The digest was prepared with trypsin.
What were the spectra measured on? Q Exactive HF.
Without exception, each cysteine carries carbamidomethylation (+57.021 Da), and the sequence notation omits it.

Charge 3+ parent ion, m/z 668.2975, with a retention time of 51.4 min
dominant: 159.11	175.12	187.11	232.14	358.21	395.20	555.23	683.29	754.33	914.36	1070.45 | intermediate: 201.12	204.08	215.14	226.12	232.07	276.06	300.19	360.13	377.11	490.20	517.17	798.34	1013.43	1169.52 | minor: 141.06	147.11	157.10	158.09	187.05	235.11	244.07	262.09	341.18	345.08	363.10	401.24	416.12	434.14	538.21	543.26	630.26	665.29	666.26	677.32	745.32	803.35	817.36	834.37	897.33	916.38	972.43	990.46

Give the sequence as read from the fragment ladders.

Given a precursor m/z of 668.2975 and a charge of 3+, the neutral mass equals 2001.871 Da.

y series, read from the C-terminus, starting from water plus a proton (19.018):
y1 175.12: +156.10 = R
y2 232.14: +57.02 = G
y3 395.20: +163.06 = Y
y4 555.23: +160.03 = C(+57.02)
y5 683.29: +128.06 = Q
y6 754.33: +71.04 = A
y7 914.36: +160.03 = C(+57.02)
y8 1013.43: +99.07 = V
y9 1070.45: +57.02 = G
y10 1169.52: +99.07 = V
Final y -> MH+: 833.36 = a gap that this step does not resolve

Take a proton (1.007) as the start and read the b series from the N-terminus:
b2 187.11: +186.10 = a mass that would fit S + V
b3 300.19: +113.08 = L/I
b4 401.24: +101.05 = T
b ion 834.37: +433.13 = a gap that this step does not resolve
b ion 990.46: +156.09 = a mass that would fit R, or G + V

Putting the steps together: [186.10 Da]LT[433.13 Da]VGVCAQCYGR. This is not a full sequence. Any L could be I.

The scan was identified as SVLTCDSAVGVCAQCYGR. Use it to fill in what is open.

The gap of 186.10 is SV, calculated 186.100.
The gap of 433.13 is C(cam)DSA, calculated 433.127.
The whole peptide comes to 2001.871 Da, against 2001.871 measured.

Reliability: very strong
Explained peaks: 175.12 -> y1, 232.14 -> y2, 395.20 -> y3, 555.23 -> y4, 683.29 -> y5, 754.33 -> y6, 914.36 -> y7, 1013.43 -> y8, 1070.45 -> y9, 1169.52 -> y10, 187.11 -> b2, 300.19 -> b3, 401.24 -> b4, 834.37 -> b8, 990.46 -> b10, 158.09 -> y1-NH3, 538.21 -> y4-NH3, 666.26 -> y5-NH3, 897.33 -> y7-NH3, 543.26 -> b5-H2O, 745.32 -> b7-H2O, 159.11 -> a2, 157.10 -> int VG, 204.08 -> int CA-CO, 215.14 -> int LT, 232.07 -> int CA, 244.07 -> int TC-H2O, 262.09 -> int TC, 276.06 -> int CD, 345.08 -> int CDS-H2O, 360.13 -> int CAQ, 363.10 -> int CDS, 377.11 -> int TCD, 434.14 -> int CDSA, 490.20 -> int LTCD